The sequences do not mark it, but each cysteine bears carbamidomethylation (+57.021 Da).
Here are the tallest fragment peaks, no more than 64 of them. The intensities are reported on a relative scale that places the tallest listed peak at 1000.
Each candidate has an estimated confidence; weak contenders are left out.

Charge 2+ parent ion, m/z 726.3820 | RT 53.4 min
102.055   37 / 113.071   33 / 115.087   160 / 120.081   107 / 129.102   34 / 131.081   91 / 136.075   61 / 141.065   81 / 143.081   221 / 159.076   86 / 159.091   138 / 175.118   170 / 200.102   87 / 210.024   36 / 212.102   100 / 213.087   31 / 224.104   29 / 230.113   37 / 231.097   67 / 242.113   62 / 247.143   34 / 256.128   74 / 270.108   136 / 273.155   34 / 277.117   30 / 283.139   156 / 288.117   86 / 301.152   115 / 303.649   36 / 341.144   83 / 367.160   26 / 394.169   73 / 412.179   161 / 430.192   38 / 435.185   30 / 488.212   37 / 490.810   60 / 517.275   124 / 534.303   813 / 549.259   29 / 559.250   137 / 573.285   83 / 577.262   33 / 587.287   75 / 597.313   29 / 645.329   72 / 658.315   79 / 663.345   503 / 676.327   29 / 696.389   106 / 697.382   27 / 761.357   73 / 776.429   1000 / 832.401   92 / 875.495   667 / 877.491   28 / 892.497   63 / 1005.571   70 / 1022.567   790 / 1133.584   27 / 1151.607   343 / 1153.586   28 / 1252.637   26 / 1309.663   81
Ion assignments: 175.118 [y1 +R]; 534.303 [y4 +PYV]; 663.345 [y5 +E]; 776.429 [y6 +I]; 875.495 [y7 +V]; 1022.567 [y8 +F]; 1151.607 [y9 +E]; 1309.663 [y11 +GT]; 143.081 [b2 +AA]; 200.102 [b3 +G]; 301.152 [b4 +T]; 430.192 [b5 +E]; 577.262 [b6 +F]; 676.327 [b7 +V]; 517.275 [y4-17]; 645.329 [y5-18]; 283.139 [b4-18]; 412.179 [b5-18]; 559.250 [b6-18]; 658.315 [b7-18]; 115.087 [a2]; 273.155 [a4]; 131.081 [GT-28 internal]; 141.065 [GT-18 internal]; 159.076 [GT internal]; 212.102 [AGT-18 internal]; 213.087 [TE-18 internal]; 230.113 [AGT internal]; 231.097 [TE internal]; 247.143 [FV internal]; 270.108 [GTE-18 internal]; 277.117 [EF internal]; 288.117 [GTE internal]; 435.185 [GTEF internal]; 102.055 [imm(E)]; 120.081 [imm(F)]; 136.075 [imm(Y)]
Leading candidate: AAGTEFVIEPYVR
How sure: 99%
Not ruled out: n/a
Modified residues: none | Intensity explained: 82% | Cleavages seen: 9 of 12 | Protein match: Glyoxalase/bleomycin resistance protein/dioxygenase (RAM_17250, A0A9R0U8R4) | Protein positions: 93-105

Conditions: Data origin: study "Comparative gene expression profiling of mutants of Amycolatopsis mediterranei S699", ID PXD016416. organism=Amycolatopsis mediterranei S699. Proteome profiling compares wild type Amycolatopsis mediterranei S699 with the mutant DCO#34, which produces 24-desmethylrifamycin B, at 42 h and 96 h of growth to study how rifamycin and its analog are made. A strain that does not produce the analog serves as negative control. Recorded for this sample: material: cells. The protease used was trypsin. Analysis was carried out on Q Exactive.